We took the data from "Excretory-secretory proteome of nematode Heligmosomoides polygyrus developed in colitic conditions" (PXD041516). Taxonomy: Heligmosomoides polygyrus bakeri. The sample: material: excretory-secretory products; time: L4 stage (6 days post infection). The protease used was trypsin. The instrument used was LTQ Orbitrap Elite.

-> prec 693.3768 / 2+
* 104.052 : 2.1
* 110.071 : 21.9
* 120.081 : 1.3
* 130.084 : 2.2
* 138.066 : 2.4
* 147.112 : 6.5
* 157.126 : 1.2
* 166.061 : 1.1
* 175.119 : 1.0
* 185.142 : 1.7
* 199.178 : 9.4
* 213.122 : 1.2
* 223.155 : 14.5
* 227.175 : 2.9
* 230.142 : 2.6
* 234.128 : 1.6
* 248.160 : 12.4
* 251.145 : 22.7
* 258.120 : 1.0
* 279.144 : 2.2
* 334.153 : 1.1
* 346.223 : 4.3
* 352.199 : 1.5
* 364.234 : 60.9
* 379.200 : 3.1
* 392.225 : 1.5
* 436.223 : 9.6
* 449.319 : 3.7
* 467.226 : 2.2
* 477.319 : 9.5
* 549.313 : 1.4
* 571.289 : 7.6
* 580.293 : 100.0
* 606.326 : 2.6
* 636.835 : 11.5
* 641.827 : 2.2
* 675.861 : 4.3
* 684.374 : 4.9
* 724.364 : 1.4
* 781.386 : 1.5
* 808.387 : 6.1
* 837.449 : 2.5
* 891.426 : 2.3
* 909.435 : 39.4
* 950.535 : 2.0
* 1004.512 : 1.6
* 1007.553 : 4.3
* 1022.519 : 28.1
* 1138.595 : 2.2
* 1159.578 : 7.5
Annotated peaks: y(1)+ +K 147.112; y(2)+ +T 248.160; y(3)+ +M 379.200; y(4)+ +G 436.223; y(5)+ +I 549.313; y(6)+ +G 606.326; y(8)+ +DS 808.387; y(9)+ +T 909.435; y(10)+ +I 1022.519; y(11)+ +H 1159.578; y(11)++ 580.293; y(12)++ +L 636.835; b(2)+ +LL 227.175; b(3)+ +H 364.234; b(4)+ +I 477.319; b(8)+ 837.449; b(9)+ +I 950.535; b(10)+ +G 1007.553; b(11)+ +M 1138.595; y(9)-H2O+ 891.426; y(10)-H2O+ 1004.512; y(11)-H2O++ 571.289; b(3)-H2O+ 346.223; a(2)+ 199.178; p-H2O++ 684.374; HIT internal 352.199; HITD internal 467.226; immonium M 104.052; immonium H 110.071
Suggested sequence: LLHITDSGIGMTK
Estimated confidence: 99%
PTMs: none
Formula: C60H104N16O19S
Share of listed intensity explained: 84%
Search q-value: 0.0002
Neutral mass: 1384.739 Da